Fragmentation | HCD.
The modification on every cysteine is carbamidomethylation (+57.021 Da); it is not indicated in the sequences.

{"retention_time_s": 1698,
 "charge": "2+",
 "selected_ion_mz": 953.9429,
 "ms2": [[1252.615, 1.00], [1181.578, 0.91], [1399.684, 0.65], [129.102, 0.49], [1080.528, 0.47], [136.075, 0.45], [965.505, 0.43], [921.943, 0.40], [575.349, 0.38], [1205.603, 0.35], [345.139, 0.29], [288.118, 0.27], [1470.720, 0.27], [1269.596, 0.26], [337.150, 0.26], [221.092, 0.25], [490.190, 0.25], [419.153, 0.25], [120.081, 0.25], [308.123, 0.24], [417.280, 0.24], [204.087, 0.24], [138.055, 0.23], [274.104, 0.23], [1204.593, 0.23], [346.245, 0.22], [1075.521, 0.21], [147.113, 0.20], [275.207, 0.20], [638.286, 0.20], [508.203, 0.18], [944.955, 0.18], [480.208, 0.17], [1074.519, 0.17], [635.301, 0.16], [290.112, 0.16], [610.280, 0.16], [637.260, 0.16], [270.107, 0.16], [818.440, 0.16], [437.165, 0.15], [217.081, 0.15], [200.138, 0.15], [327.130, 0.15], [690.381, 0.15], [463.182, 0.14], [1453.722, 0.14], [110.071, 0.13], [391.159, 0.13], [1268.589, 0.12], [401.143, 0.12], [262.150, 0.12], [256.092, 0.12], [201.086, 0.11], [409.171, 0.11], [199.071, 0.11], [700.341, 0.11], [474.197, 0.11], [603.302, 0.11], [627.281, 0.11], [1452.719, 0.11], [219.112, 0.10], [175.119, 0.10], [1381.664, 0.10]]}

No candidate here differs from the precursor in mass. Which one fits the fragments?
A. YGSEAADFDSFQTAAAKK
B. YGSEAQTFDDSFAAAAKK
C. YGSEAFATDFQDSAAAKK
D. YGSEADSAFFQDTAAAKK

YGSEAFATDFQDSAAAKK, listed as C.

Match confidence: 99%
Peak assignments: 1252.615 -> y12 | 1181.578 -> y11 | 1399.684 -> y13 | 129.102 -> y1-H2O | 1080.528 -> y10 | 136.075 -> imm Y | 965.505 -> y9 | 575.349 -> y6 | 345.139 -> GSEA internal | 288.118 -> SEA internal | 1470.720 -> y14 | 221.092 -> b2 | 490.190 -> b5-H2O | 419.153 -> b4-H2O | 120.081 -> imm F | 308.123 -> b3 | 417.280 -> y4 | 274.104 -> GSE internal | 346.245 -> y3 | 147.113 -> y1 | 275.207 -> y2 | 508.203 -> b5 | 480.208 -> a5 | 290.112 -> b3-H2O | 637.260 -> b6-H2O | 270.107 -> SEA-H2O internal | 818.440 -> y8 | 437.165 -> b4 | 217.081 -> SE internal | 200.138 -> AK internal | 690.381 -> y7 | 1453.722 -> y14-H2O 13C | 391.159 -> DFQ internal | 256.092 -> GSE-H2O internal | 201.086 -> EA internal | 409.171 -> a4 | 199.071 -> SE-H2O internal | 700.341 -> y13++ | 1452.719 -> y14-H2O | 219.112 -> AF internal | 1381.664 -> y13-H2O